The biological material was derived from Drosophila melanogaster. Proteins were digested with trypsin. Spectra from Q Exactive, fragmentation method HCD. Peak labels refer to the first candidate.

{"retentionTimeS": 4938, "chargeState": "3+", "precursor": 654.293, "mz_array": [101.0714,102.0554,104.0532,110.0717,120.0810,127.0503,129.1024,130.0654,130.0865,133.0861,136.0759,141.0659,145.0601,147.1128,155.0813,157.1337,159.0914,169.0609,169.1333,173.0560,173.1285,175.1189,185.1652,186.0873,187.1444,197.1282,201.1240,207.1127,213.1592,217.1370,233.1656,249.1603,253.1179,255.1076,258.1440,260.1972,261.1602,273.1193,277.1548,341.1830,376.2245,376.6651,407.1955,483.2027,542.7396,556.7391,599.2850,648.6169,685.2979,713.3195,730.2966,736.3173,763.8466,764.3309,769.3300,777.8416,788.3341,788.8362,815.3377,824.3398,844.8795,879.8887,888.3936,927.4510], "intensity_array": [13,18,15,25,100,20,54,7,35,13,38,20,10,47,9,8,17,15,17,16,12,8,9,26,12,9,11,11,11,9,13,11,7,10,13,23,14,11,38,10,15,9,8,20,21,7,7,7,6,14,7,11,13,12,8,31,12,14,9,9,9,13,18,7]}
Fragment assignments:
- 147.1128: y1
- 407.1955: y3
- 736.3173: y6
- 788.3341: y13++
- 844.8795: y14++
- 888.3936: y15++
- 186.0873: b2
- 273.1193: b3
- 129.1024: y1-H2O
- 130.0865: y1-NH3
- 258.1440: y2-H2O
- 730.2966: y12-NH3++
- 879.8887: y15-NH3++
- 169.0609: b2-NH3
- 255.1076: b3-H2O
- 648.6169: prec-NH3+++
- 101.0714: immonium Q
- 102.0554: immonium E
- 104.0532: immonium M
- 120.0810: immonium F
- 788.8362: y13++ isotope
Putative peptide: ANSLVQEANFLAEEMEK, carrying a calcium ion in place of two protons (+37.947 Da) at an undetermined site, 40%
Measured neutral mass: 1959.857 Da